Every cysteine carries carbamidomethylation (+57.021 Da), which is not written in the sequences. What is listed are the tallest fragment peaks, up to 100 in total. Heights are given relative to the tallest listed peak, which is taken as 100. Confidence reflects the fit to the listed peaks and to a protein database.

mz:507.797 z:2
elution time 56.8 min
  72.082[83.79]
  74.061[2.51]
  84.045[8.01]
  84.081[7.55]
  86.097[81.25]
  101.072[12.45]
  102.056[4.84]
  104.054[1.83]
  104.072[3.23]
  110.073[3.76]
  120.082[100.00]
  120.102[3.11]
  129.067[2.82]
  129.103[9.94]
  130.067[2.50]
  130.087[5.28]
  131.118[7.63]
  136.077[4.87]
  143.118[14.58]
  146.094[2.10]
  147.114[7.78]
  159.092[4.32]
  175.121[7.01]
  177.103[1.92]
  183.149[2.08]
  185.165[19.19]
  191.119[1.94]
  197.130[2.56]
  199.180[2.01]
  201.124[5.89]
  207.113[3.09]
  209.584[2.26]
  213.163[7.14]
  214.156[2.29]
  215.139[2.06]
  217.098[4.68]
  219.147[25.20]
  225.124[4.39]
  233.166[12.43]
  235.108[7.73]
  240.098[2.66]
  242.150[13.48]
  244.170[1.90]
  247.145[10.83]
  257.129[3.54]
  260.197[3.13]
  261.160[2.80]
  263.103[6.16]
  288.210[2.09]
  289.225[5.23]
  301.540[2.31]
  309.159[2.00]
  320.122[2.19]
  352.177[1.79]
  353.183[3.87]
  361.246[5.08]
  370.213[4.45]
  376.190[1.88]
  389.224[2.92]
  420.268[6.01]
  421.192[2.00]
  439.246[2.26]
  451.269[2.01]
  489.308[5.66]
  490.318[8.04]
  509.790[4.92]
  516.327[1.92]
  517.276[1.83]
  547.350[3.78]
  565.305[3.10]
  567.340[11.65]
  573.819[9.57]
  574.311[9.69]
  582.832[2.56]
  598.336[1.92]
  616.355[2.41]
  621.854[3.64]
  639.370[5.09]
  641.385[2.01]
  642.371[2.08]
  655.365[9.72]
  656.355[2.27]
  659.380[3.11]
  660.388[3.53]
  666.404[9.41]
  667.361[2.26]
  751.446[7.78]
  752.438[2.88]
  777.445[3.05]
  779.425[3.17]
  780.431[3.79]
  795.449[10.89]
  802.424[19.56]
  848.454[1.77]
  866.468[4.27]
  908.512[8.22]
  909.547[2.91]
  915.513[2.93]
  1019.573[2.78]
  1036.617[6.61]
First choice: VLFGFLYR, probability 0.98
Chemical formula: C52H75N11O10
Calculated monoisotopic mass: 1013.5698 Da
Bond coverage: 6 of 7
Taxon: Homo sapiens
Measured neutral mass: 1013.579 Da
Fragment annotation:
- 72.082: V immonium
- 86.097: L/I immonium
- 120.082: F immonium
- 136.077: Y immonium
- 175.121: y1
- 185.165: a2
- 213.163: b2
- 233.166: internal-LF-CO
- 261.160: internal-LF
- 451.269: y3
- 598.336: y4
- 655.365: y5
- 659.380: b6-H2O
- 802.424: y6
- 915.513: y7

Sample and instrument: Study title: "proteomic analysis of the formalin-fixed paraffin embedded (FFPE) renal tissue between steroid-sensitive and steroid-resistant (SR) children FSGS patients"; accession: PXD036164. The sample was sourced from Homo sapiens. Recorded for this sample: material: kidney biopsy, formalin-fixed paraffin-embedded; clinical group: focal segmental glomerulosclerosis (children). Cleaved with trypsin. Fragment spectra were generated by HCD and measured on Q Exactive HF.